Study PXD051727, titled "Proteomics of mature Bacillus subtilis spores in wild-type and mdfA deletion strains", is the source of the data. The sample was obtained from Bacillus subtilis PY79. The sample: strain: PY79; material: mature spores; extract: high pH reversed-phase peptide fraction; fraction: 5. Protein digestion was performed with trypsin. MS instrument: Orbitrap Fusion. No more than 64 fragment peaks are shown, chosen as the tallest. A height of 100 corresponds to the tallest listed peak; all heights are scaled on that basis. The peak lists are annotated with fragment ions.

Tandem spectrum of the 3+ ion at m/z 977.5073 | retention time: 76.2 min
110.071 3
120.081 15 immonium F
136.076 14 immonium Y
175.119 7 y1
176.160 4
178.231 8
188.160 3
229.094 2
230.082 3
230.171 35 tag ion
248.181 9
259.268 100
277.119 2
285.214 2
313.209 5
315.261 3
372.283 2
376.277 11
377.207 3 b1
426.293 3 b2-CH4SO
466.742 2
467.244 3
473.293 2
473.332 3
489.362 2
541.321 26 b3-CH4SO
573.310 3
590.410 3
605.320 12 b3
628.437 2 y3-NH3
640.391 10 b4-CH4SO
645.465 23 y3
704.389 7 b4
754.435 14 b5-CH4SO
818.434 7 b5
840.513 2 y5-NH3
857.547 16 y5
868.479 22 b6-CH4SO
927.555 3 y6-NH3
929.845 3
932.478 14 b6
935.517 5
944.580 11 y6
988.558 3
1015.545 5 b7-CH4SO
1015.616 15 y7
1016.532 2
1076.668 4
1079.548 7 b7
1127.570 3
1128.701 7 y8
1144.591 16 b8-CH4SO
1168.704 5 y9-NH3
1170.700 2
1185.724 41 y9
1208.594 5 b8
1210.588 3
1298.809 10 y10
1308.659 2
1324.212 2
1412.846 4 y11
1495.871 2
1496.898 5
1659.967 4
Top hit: [+229.1629]-M[+15.9949]LDVNNFEYM[+15.9949]NIGLASPDK[+229.1629]IR (0.99)
Molecular formula: C123[13C]8H210N30[15N]2O39S2 | Error: -2.8 ppm | Bonds covered: 16 of 20 | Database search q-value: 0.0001 | Protein match: DNA-directed RNA polymerase subunit beta' (rpoC, P37871) | Species: Bacillus subtilis | Measured neutral mass: 2929.500 Da | Residues the ladder does not order: L2-D3, Y9-M10, P17-D18, K19-I20